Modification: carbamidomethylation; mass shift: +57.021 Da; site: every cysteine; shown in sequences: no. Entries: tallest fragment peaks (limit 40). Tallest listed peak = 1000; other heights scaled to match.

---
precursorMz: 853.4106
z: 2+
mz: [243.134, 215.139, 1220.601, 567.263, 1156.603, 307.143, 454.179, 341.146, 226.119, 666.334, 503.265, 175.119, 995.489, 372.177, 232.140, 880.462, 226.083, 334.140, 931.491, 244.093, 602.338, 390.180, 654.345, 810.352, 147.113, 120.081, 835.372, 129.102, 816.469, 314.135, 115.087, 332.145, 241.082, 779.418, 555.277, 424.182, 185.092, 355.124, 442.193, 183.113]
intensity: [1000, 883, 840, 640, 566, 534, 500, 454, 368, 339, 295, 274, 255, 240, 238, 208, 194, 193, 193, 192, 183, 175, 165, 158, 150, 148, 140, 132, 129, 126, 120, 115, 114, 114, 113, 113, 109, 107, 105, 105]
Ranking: {"LEENPQDTLVLM(+15.99)CK": "99%"}
Monoisotopic mass: 1704.8063 Da
Explained intensity: 80%
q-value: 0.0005
Measured neutral mass: 1704.807 Da
Matched peaks: 243.134 is b2 | 215.139 is a2 | 1220.601 is y10 | 567.263 is y4 | 1156.603 is y10-CH4SO | 307.143 is y2 | 454.179 is y3 | 341.146 is int(ENP) | 226.119 is int(PQ) | 666.334 is y5 | 503.265 is y4-CH4SO | 995.489 is y8 | 372.177 is b3 | 880.462 is y7 | 226.083 is int(EN-H2O) | 931.491 is y8-CH4SO | 244.093 is int(EN) | 390.180 is y3-CH4SO | 654.345 is int(PQDTLV) | 147.113 is y1 | 129.102 is y1-H2O | 816.469 is y7-CH4SO | 779.418 is y6 | 555.277 is int(PQDTL) | 442.193 is int(PQDT)

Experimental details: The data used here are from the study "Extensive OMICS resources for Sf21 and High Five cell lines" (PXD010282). Organisms in this study: Spodoptera frugiperda and Trichoplusia ni. Recorded for this sample: strain: Sf21; material: cells; extract: tryptic peptides, high pH reversed-phase prefractionated; method: MaxQuant Andromeda peak list, HCD FTMS. The digestion used trypsin. Fragments with a clear isotope pattern were recalculated as singly charged ions.